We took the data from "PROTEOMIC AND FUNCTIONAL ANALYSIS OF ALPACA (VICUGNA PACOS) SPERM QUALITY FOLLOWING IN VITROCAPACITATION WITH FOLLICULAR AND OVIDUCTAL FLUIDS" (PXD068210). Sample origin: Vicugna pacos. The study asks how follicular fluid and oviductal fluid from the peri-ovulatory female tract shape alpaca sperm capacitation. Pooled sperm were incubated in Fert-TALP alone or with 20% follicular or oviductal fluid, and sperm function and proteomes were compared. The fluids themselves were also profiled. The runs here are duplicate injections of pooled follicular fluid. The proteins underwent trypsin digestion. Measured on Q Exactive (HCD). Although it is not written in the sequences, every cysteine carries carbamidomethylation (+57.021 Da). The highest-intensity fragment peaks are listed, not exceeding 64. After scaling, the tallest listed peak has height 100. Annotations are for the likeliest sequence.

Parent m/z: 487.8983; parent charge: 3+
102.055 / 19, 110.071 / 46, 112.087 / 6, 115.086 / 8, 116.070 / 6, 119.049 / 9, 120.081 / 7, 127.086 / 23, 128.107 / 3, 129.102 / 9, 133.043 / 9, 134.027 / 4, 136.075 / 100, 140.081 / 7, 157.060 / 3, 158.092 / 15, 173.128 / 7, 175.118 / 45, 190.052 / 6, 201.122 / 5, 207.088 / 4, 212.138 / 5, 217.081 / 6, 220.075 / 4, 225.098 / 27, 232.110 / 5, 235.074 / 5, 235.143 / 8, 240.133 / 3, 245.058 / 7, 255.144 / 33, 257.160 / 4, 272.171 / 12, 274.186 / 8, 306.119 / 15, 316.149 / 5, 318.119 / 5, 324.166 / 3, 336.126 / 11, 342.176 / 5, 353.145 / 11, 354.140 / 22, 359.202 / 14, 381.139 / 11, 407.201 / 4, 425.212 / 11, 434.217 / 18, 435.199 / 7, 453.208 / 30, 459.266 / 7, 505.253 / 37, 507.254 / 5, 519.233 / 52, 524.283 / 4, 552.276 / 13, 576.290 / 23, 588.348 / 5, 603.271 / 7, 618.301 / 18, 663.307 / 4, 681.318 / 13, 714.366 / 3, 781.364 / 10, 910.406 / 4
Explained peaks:
y1	175.118
y2	272.171
y3	359.202
y4	519.233
y5	618.301
y6	781.364
y7	910.406
b2	225.098
b3	354.140
b4	453.208
b5	552.276
b6	681.318
y1-NH3	158.092
y2-NH3	255.144
y3-NH3	342.176
b2-H2O	207.088
b3-H2O	336.126
b4-H2O	435.199
b6-H2O	663.307
a4	425.212
a5	524.283
internal SE	217.081
internal SEV	316.149
imm E	102.055
imm H	110.071
imm R-NH3	112.087
imm C(cam)	133.043
imm Y	136.075
Best match: HSEVVEYVCSPR
Conf.: 0.99
Molecular formula: C62H96N18O21S; Theoretical neutral mass: 1460.6718 Da; Precursor mass error: +0.9 ppm; Explained intensity: 64%; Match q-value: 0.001